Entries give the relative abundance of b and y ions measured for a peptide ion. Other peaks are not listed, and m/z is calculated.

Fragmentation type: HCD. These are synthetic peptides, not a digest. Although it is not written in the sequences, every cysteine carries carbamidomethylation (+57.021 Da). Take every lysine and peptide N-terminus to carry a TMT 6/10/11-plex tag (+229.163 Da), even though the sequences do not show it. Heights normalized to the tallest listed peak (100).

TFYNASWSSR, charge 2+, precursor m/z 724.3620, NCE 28
175.119  78 (y(1));
262.151  14 (y(2));
331.218  100 (b(1));
349.183  16 (y(3));
478.286  55 (b(2));
535.262  21 (y(4));
622.294  27 (y(5));
641.350  41 (b(3));
693.331  41 (y(6));
755.393  42 (b(4));
807.374  40 (y(7));
826.430  46 (b(5));
913.462  79 (b(6));
970.438  50 (y(8));
1099.541  25 (b(7));
1117.506  84 (y(9));
1186.573  22 (b(8));
1273.605  25 (b(9))

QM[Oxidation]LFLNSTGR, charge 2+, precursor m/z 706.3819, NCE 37
175.119  61 (y(1));
232.140  19 (y(2));
333.188  13 (y(3));
358.229  100 (b(1));
420.220  15 (y(4));
505.264  18 (b(2));
534.263  21 (y(5));
618.348  23 (b(3));
647.347  20 (y(6));
765.417  24 (b(4));
794.416  36 (y(7));
878.501  11 (b(5));
907.500  37 (y(8));
992.544  13 (b(6));
1054.535  4 (y(9));
1237.645  3 (b(9))

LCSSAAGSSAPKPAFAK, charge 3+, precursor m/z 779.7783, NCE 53
343.254  100 (b(1));
376.276  60 (y(1));
447.313  35 (y(2));
503.285  58 (b(2));
590.317  40 (b(3));
594.381  23 (y(3));
665.418  8 (y(4));
677.349  63 (b(4));
748.386  54 (b(5));
762.471  37 (y(5));
819.423  25 (b(6));
876.445  17 (b(7));
963.477  13 (b(8));
1050.509  8 (b(9))